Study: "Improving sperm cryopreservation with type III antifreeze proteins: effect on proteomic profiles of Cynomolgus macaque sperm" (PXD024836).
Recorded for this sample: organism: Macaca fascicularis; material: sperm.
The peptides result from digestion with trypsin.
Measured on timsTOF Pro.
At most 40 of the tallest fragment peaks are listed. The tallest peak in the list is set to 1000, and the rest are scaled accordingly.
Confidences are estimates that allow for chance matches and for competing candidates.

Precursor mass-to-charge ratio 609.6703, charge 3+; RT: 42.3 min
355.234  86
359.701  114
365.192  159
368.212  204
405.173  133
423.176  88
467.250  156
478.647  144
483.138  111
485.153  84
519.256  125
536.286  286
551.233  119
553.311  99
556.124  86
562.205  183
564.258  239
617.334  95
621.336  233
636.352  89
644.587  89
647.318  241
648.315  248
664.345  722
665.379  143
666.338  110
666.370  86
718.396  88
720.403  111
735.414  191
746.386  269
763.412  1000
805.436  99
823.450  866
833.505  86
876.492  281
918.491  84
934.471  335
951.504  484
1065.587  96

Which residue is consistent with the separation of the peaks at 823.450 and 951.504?
Gap: 128.054 | Match: glutamine (Q) | Residue mass: 128.059

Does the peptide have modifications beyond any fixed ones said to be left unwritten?
Yes. The peptide carries the following: carbamylation on K4.

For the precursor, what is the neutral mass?
It comes to 1825.989 Da, via (m/z − 1.00728) × 3.

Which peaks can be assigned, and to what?
y5 (665.379), y7 +SA (823.450), y8 +Q (951.504), b3 +NIH (365.192), b4 +K[Carbamyl] (536.286), b5 +Q (664.345), b6 +V (763.412), b7 +I (876.492), y7-H2O (805.436), y8-NH3 (934.471), y8-H2O++ (467.250), b4-NH3 (519.256), b5-NH3 (647.318), b6-NH3 (746.386), a5 (636.352), a6 (735.414)

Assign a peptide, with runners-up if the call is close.
NIHK[Carbamyl]QVIQSAYEIIK 0.90

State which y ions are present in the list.
y5, y7 and y8.

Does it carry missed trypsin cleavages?
The peptide contains none.